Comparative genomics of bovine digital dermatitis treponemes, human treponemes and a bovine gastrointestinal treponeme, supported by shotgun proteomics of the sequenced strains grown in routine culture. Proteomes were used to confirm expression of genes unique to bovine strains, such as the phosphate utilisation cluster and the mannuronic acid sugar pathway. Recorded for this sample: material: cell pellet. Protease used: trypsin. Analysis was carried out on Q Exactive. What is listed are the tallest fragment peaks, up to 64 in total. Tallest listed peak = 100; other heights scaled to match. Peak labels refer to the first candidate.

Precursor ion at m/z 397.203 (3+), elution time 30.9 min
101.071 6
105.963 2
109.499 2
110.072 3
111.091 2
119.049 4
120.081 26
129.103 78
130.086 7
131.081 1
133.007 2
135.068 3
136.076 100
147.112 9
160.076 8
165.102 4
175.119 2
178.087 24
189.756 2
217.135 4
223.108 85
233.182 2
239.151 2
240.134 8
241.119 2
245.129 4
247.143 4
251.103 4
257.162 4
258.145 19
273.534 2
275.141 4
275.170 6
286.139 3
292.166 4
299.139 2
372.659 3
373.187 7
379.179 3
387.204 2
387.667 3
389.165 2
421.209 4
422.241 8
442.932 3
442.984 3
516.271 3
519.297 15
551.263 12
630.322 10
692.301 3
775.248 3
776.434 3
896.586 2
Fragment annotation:
Y immonium 136.08
a2 223.11
y1-H2O 129.10
F immonium 120.08
y2-NH3 258.15
y4 519.30
y5-H2O 630.32
y1 147.11
y3 422.24
int PFQ 373.19
y1-NH3 130.09
Q immonium 101.07
y2 275.17
int PF 245.13
y2-H2O 257.16
int YK 292.17
int PF-CO 217.14
b2 251.10
int YKE 421.21
y6 776.43
What it could be:
* SYYKEPFQK (near certain)
Modified residues: none; Calculated mass: 1188.5815 Da; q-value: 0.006; From protein: ABC transporter domain-containing protein (HMPREF9195_00119, A0AA87NUA9); Order not fixed by the main ion series: S1-Y2, K4-E5